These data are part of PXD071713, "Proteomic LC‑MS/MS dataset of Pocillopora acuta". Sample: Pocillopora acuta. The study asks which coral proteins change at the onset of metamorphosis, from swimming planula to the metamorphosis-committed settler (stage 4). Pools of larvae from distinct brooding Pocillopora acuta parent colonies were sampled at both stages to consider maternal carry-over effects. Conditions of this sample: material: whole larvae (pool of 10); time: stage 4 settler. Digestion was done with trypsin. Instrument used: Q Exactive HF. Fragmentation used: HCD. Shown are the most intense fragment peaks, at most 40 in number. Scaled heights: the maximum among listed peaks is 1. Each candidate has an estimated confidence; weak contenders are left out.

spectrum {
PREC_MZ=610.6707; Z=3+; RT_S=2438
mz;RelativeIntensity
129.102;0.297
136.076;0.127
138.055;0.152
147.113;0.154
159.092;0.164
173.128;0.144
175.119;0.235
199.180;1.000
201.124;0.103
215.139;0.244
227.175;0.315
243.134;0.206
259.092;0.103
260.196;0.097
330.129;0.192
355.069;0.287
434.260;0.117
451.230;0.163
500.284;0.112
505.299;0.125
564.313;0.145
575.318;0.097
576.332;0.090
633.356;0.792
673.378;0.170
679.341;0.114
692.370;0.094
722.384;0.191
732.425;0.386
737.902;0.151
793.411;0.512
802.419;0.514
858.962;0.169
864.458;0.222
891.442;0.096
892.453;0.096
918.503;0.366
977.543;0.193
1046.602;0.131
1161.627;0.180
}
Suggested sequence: IIEEALDKWVGAASSLK - 0.99
Mods: none
Molecular formula: C83H136N20O26
Error: -1.7 ppm
Backbone bonds with an ion: 14 of 16
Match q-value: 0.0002
Neutral mass: 1828.990 Da
Order not fixed by the main ion series: A5-L6
Assignments: y1-H2O 129.102; y1 147.113; W immonium 159.092; internal SL-CO 173.128; a2 199.180; internal SL 201.124; internal IE-CO 215.139; b2 227.175; internal IE 243.134; internal EE 259.092; y2 260.196; internal EEA 330.129; y4 434.260; y5 505.299; y6 576.332; y7 633.356; y13++ 673.378; y8 732.425; y14++ 737.902; y15-H2O++ 793.411; y15++ 802.419; y16++ 858.962; y9 918.503; y10 1046.602; y11 1161.627